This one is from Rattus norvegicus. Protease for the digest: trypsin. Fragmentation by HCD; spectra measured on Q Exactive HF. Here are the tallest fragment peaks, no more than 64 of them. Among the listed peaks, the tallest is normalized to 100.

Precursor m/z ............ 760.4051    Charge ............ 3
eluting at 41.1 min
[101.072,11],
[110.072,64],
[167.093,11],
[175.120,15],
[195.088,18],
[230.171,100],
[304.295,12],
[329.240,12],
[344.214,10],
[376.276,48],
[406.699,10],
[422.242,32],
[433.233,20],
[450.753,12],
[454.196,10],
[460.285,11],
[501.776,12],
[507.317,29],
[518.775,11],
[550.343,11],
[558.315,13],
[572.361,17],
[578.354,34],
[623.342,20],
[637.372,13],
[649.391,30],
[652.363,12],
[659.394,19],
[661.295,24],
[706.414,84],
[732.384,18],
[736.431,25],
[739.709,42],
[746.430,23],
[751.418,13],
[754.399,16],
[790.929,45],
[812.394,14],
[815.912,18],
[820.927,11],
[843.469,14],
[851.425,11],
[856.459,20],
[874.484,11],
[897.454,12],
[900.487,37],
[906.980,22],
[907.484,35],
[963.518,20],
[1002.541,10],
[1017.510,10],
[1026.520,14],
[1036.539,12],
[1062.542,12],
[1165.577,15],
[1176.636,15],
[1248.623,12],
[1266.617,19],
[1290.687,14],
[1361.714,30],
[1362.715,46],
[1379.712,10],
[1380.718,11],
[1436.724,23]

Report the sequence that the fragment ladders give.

With a charge of 3+, the precursor at m/z 760.4051 amounts to 2278.193 Da as a neutral molecule.

y ladder (C-terminus first), start = water + proton (19.018):
y1 376.276: +357.258 = K(+229.16)
y2 507.317: +131.041 = M
y3 578.354: +71.037 = A
y4 649.391: +71.037 = A
y5 706.414: +57.023 = G
y6 843.469: +137.055 = H
y7 900.487: +57.018 = G
From the final y ion to the full peptide (MH+): 1378.71 = residues not identified by this step

Beginning at a proton (1.007), read the b ions from the N-terminus:
b1 329.240: +328.233 = V with the terminal +229.16
b2 460.285: +131.045 = M
b3 623.342: +163.057 = Y
b4 736.431: +113.089 = L/I
b6 907.484: +171.053 = perhaps G + N (order unknown)
b7 1036.539: +129.055 = E
b8 1165.577: +129.038 = E
b9 1266.617: +101.040 = T
b10 1379.712: +113.095 = L/I
b11 1436.724: +57.012 = G

These steps get as far as [+229.1629]-VMYL<171.053>EETLGHGAAMK[+229.1629], leaving the gaps open. L stands for leucine or isoleucine, which have the same mass.

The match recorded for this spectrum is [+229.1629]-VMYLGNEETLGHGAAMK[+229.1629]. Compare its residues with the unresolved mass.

- GN: calculated 171.064, observed 171.053
Peptide mass: 2278.186 Da (calculated).

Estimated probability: 0.99
Annotated peaks:
Imm-H 110.072
internal GH-CO 167.093
internal GH 195.088
whole tag 230.171
b1 329.240
y1 376.276
y6++ 422.242
y7++ 450.753
b2 460.285
y2 507.317
y3 578.354
b3 623.342
y4 649.391
y5 706.414
b4 736.431
precursor-H2O+++ 754.399
b13++ 815.912
y6 843.469
b14++ 851.425
y7 900.487
b6 907.484
b7 1036.539
b8 1165.577
b9-H2O 1248.623
b9 1266.617
b10-H2O 1361.714
b10-H2O isotope 1362.715
b10 1379.712
b10 isotope 1380.718
b11 1436.724